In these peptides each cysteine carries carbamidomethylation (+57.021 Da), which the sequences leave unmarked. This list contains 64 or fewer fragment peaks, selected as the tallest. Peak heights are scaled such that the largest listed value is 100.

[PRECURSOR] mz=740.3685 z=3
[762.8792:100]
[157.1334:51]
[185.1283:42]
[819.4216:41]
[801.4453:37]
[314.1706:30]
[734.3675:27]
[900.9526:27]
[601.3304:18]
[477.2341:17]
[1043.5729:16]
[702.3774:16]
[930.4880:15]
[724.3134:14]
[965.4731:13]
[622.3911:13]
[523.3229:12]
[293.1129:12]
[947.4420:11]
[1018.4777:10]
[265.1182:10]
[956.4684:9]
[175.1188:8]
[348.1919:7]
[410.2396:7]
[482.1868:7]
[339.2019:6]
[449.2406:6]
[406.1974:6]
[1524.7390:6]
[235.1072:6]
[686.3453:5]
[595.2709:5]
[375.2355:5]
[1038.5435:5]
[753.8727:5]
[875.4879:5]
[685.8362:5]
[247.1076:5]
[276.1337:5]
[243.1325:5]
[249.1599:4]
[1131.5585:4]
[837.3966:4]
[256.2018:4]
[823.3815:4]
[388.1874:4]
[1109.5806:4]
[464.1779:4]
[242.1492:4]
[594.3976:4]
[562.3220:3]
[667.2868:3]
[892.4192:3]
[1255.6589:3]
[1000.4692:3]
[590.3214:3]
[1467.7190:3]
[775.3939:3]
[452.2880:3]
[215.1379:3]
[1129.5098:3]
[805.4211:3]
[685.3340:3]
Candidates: none found
Precursor neutral mass: 2218.084 Da

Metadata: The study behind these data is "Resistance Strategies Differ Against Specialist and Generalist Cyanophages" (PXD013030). Experimental condition: organism: Synechococcus; treatment: uninfected. The peptides come from proteins digested with trypsin. Precursors were fragmented using HCD; instrument: Q Exactive.